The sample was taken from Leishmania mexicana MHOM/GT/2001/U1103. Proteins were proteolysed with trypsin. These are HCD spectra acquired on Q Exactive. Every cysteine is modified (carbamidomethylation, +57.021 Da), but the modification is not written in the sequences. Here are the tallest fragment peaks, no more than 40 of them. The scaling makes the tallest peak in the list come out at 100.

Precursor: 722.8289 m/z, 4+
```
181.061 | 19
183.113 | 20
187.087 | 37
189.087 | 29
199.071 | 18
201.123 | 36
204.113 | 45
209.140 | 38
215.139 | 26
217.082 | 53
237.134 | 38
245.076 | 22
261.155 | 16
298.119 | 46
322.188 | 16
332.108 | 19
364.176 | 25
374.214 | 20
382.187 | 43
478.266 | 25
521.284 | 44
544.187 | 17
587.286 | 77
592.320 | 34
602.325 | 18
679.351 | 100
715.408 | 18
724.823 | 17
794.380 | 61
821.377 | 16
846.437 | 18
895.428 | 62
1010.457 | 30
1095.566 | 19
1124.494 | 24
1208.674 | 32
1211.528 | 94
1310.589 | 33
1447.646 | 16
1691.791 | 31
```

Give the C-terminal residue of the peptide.
Arginine, R.

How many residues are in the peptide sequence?
It has 25 residues.

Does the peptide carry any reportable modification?
No, none.

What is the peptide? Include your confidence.
* WQSEDTEALHPFHVSNDTDSAFQAR [99%]

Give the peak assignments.
ion	m/z
int SE-CO	189.09
int SE-H2O	199.07
int HV-CO	209.14
int SE	217.08
int HV	237.13
int ED	245.08
b2-NH3	298.12
int ALH	322.19
int SED	332.11
y3	374.21
int HPF	382.19
y4	521.28
y5	592.32
y6	679.35
y7	794.38
y8	895.43
y9	1010.46
y10	1124.49
y11	1211.53
y12	1310.59
y13	1447.65
y15	1691.79

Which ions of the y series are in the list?
y3, y4, y5, y6, y7, y8, y9, y10, y11, y12, y13 and y15.

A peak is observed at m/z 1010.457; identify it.
m/z 1010.457 = y9; the last 9 residues (DTDSAFQAR), charge 1+.

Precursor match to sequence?
Calculated m/z: 722.8272; error: +2.3 ppm.